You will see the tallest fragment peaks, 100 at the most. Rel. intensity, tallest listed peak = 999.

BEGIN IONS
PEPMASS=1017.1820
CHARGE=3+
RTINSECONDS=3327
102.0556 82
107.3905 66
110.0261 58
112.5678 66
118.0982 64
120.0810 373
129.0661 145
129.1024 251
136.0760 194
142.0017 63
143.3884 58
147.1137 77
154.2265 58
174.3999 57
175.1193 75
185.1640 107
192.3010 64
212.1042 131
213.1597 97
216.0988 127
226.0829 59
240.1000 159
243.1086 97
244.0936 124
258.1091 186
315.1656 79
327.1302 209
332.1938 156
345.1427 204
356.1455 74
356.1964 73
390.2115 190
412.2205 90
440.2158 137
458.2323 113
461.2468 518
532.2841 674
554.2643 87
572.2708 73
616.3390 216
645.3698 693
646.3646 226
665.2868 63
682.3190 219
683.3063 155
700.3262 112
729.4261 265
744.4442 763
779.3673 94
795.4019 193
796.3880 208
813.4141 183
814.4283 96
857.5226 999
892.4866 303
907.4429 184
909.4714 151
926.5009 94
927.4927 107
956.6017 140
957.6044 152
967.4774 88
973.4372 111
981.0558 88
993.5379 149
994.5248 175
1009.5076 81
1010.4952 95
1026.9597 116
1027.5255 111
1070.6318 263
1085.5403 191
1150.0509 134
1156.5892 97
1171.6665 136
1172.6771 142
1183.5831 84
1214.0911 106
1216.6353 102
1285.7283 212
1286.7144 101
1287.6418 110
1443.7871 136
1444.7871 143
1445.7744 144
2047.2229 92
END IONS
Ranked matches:
1) ENTLNQLLTEMDGFGTNTNVIVLAATNR (0.99)
Modified residues: none | Formula: C129H213N37O46S | Calculated monoisotopic mass: 3048.5186 Da | Error: +1.8 ppm | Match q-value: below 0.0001 | Protein match: ATP-dependent zinc metalloprotease FtsH (ftsH, F0RAL5) | Protein positions: 317-344 | Measured neutral mass: 3048.524 Da | Residues the ladder does not order: E1-N2, D12-F14, G15-T16, T26-N27
What each peak is:
a1	102.0556
imm(F)	120.0810
y1	175.1193
int(VI-CO)	185.1640
int(VI)	213.1597
a2	216.0988
b2-H2O	226.0829
int(NQ)	243.1086
b2	244.0936
int(TNV)	315.1656
b3-H2O	327.1302
b3	345.1427
int(LNQ)	356.1964
y3	390.2115
b4-H2O	440.2158
b4	458.2323
y4	461.2468
y5	532.2841
b5-H2O	554.2643
b5	572.2708
y6	645.3698
b6-H2O	682.3190
b6-NH3	683.3063
b6	700.3262
y7	744.4442
b7-H2O	795.4019
b7-NH3	796.3880
b7	813.4141
y8	857.5226
b8-NH3	909.4714
b8	926.5009
y9	956.6017
y9 13C	957.6044
b9	1027.5255
y10	1070.6318
b10	1156.5892
y11	1171.6665
y11 13C	1172.6771
y12	1285.7283
b11	1287.6418
y14	1443.7871
y14 13C	1444.7871

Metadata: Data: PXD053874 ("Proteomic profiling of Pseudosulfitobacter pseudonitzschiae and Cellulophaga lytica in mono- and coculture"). The study covers Cellulophaga lytica and Pseudosulfitobacter pseudonitzschiae. Experimental condition: material: cells from agar colonies; medium: RMAR agar (1.2% agar). Proteolysis: trypsin. MS instrument: Orbitrap Exploris 480 | fragmentation: HCD.